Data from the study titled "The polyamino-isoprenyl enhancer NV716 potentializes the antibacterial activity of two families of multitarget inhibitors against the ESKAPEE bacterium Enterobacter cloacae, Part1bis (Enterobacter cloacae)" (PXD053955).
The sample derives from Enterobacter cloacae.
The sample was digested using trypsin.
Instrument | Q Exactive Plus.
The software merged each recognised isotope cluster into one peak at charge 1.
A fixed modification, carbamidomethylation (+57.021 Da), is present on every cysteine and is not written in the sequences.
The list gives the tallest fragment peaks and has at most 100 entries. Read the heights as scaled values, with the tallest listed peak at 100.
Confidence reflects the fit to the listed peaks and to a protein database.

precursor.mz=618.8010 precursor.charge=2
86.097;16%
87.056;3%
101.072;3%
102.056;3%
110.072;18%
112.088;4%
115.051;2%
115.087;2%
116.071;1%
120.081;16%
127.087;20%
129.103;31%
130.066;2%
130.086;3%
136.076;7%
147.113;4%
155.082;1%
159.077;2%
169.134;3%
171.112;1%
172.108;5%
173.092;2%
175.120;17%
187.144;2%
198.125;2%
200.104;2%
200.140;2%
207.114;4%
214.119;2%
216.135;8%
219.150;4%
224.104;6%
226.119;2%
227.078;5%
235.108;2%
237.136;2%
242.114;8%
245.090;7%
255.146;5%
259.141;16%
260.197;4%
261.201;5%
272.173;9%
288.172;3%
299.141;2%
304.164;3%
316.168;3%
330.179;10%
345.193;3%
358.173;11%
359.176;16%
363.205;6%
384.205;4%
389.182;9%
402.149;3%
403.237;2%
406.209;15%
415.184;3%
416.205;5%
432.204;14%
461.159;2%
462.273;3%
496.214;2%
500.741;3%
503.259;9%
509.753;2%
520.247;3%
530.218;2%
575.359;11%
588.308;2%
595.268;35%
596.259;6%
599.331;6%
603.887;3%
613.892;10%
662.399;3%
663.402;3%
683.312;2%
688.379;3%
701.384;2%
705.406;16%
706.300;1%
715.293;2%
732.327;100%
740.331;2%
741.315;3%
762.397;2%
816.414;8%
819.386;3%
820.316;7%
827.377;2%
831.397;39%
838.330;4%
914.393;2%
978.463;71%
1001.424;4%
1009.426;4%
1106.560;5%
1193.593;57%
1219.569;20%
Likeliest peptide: SK(+43.01)FVHYCPR 70%; (+43.01)-SKFVHYCPR 20%
Neutral mass: 1235.587 Da
What each peak is for the first candidate: {"175.120": "y1", "272.173": "y2", "432.204": "y3", "595.268": "y4", "732.327": "y5", "831.397": "y6", "416.205": "y6^2", "978.463": "y7", "259.141": "b2", "406.209": "b3", "255.146": "y2-NH3", "715.293": "y5-NH3", "242.114": "b2-NH3", "389.182": "b3-NH3", "237.136": "VH internal", "384.205": "FVH internal", "461.159": "HYC internal", "110.072": "imm(H)", "112.088": "imm(R-NH3)", "120.081": "imm(F)", "136.076": "imm(Y)"}